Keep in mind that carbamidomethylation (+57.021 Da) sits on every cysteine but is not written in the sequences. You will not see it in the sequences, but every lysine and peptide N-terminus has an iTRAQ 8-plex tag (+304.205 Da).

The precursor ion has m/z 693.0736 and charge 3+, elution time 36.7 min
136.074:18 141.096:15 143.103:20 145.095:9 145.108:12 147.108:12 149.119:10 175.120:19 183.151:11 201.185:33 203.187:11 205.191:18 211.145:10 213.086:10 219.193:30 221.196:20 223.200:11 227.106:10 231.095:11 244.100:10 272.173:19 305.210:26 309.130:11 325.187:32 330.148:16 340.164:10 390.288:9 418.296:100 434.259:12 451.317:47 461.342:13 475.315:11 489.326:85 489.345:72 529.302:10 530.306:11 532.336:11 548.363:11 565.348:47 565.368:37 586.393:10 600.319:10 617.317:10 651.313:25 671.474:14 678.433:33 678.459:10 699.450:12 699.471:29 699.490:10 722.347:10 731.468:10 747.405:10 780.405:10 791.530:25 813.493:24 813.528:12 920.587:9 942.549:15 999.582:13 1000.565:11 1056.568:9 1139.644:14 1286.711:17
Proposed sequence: LAPLNEGGTELLNK (prob. 99%)
Mods: only the fixed ones
Formula: C78[13C]14H157N23[15N]2O28
Calculated monoisotopic mass: 2076.2040 Da
Precursor mass error: -2.4 ppm
Intensity explained: 41%
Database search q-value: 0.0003
Source protein: Leucine zipper transcription factor-like protein 1 (LZTFL1, A0ABI7ZAG7)
Protein positions: 138-151
Protein's organism: Felis catus
Precursor neutral mass: 2076.199 Da
Peak assignments: 451.317 -> y1; 565.368 -> y2; 678.433 -> y3; 791.530 -> y4; 920.587 -> y5; 418.296 -> b1; 489.326 -> b2; 586.393 -> b3; 699.471 -> b4; 813.528 -> b5; 942.549 -> b6; 999.582 -> b7; 1286.711 -> b10; 1139.644 -> b9-H2O; 461.342 -> a2; 671.474 -> a4; 325.187 -> int(PLN)

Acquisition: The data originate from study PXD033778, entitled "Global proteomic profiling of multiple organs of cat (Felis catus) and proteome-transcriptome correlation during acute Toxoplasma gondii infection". The specimen is from Felis catus. Enzyme: trypsin. Tandem mass spectra were obtained on TripleTOF 5600.